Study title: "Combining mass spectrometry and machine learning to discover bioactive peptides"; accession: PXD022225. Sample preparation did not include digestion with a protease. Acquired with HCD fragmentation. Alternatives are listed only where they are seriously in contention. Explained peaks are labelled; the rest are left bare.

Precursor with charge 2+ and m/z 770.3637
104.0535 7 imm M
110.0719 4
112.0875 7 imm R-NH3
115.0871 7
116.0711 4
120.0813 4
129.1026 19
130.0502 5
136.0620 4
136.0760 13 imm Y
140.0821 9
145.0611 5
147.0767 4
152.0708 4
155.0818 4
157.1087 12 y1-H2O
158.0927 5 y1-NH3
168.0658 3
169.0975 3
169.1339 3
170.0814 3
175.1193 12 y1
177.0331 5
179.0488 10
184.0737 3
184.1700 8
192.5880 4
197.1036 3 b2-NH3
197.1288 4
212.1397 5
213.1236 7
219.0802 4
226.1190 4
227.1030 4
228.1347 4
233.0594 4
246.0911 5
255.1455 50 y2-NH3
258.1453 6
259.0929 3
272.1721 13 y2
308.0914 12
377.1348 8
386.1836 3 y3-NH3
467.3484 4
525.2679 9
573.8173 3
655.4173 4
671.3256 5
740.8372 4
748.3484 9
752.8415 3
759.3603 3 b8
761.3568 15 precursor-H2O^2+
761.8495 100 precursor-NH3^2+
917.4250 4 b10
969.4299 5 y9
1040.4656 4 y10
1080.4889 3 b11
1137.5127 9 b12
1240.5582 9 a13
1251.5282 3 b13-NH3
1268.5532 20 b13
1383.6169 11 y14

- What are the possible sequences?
  RGASQAGMTGYGMPR
Estimated probability: 99%

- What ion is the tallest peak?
  Peak m/z 761.8495 -> precursor-NH3^2+: the whole peptide after loss of ammonia.

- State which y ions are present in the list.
  y1, y2, y9, y10 and y14.

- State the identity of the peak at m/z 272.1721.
  The ion observed at m/z 272.1721 is y2. It represents the last 2 residues (PR), charge 1+.